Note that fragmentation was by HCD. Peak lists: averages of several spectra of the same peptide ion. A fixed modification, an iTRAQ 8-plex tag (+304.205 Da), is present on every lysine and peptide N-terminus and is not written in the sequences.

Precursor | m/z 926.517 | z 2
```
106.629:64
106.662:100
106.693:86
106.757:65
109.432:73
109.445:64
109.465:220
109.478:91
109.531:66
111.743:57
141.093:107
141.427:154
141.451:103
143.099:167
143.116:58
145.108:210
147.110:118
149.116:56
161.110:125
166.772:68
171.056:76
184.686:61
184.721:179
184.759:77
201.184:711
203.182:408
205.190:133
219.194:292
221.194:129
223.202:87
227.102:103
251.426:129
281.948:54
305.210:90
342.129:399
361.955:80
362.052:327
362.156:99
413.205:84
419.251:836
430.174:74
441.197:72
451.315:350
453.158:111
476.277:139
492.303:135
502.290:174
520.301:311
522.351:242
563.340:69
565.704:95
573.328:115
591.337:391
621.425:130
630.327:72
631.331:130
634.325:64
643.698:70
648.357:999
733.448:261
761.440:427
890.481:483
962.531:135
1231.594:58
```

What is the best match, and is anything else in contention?
NTAGIEPEDVAK
ID confidence: firm

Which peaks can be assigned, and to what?
451.315 -> y1 +K; 522.351 -> y2 +A; 621.425 -> y3 +V; 962.531 -> y6 +PED; 419.251 -> b1 +N; 520.301 -> b2 +T; 591.337 -> b3 +A; 648.357 -> b4 +G; 761.440 -> b5 +I; 890.481 -> b6 +E; 1231.594 -> b9 +PED; 502.290 -> b2-H2O; 573.328 -> b3-H2O; 492.303 -> a2; 563.340 -> a3; 733.448 -> a5; 227.102 -> int(EP); 342.129 -> int(PED); 441.197 -> int(PEDV); 305.210 -> cleaved tag

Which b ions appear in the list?
b1, b2, b3, b4, b5, b6 and b9.